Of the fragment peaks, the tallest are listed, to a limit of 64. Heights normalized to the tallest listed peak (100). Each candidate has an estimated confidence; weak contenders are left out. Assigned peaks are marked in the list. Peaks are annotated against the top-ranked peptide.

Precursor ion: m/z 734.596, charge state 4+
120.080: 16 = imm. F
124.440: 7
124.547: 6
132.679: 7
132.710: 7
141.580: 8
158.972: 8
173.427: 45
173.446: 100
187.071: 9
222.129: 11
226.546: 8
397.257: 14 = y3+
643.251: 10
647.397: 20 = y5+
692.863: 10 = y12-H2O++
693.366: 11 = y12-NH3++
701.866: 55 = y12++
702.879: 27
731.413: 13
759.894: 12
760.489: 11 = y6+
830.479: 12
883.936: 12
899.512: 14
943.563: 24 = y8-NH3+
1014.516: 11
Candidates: {"EDGEGPEATNAVTFDPDDDSIIHLLHK": 0.60, "something else": 0.40}
Precursor neutral mass: 2934.355 Da

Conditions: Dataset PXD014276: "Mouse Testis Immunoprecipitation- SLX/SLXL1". The sample under study is from Mus musculus. Testis lysate IP with SLX/SLXL1 antibody on protein A Dynabeads, on-bead trypsin digestion, C18 desalting, nano LC (C18 50 cm, 180 min gradient), Orbitrap Fusion, data-dependent CID. Recorded for this sample: material: testis lysate; treatment: SLX/SLXL1 antibody immunoprecipitation. enzyme=trypsin. Which fragmentation method? HCD.